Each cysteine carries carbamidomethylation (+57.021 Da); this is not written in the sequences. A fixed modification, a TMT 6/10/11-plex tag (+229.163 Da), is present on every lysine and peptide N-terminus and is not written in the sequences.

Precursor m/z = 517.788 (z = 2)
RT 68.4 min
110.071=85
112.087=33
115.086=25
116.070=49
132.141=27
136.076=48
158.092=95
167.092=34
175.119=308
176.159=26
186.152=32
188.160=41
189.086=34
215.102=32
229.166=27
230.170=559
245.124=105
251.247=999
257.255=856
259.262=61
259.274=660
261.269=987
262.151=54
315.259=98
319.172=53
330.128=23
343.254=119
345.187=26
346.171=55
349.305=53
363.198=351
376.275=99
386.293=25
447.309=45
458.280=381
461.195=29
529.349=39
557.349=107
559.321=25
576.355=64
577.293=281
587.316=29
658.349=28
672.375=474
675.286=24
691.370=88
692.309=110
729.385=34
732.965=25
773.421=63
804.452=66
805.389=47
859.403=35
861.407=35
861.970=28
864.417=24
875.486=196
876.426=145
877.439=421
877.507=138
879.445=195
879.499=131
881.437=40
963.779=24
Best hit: LDVDTSR (98%)
Chemical formula: C40[13C]4H76N11[15N]O16
Theoretical neutral mass: 1033.5607 Da
Cleavages seen: 6 of 6
Measured neutral mass: 1033.561 Da
Order not fixed by the main ion series: none
Assigned peaks:
112.087,Imm-R-NH3
158.092,y1-NH3
175.119,y1
230.170,whole tag
245.124,y2-NH3
262.151,y2
315.259,a1
330.128,internal DVD
343.254,b1
345.187,y3-H2O
346.171,y3-NH3
363.198,y3
458.280,b2
461.195,y4-NH3
529.349,a3
557.349,b3
577.293,y5
672.375,b4
675.286,y6-NH3
773.421,b5

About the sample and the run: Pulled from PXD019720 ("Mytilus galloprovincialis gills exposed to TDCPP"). The sample originates from Mytilus galloprovincialis. Gill proteins extracted in urea/thiourea/CHAPS, pooled (4 gills), acetone-precipitated, reduced, alkylated, trypsin-digested, TMT6plex-labelled, high-pH reversed-phase fractionated (8 fractions); nanoLC-MS/MS on an LTQ Orbitrap Elite. Conditions of this sample: run type: fraction series; material: gills; mixed conditions: control, solvent control (acetone) and TDCPP 10 µg/L at 7 and 28 days; extract: high pH reversed-phase peptide fraction; fraction: fraction 2. Proteins were cut into peptides with trypsin. Instrument of acquisition: LTQ Orbitrap Elite.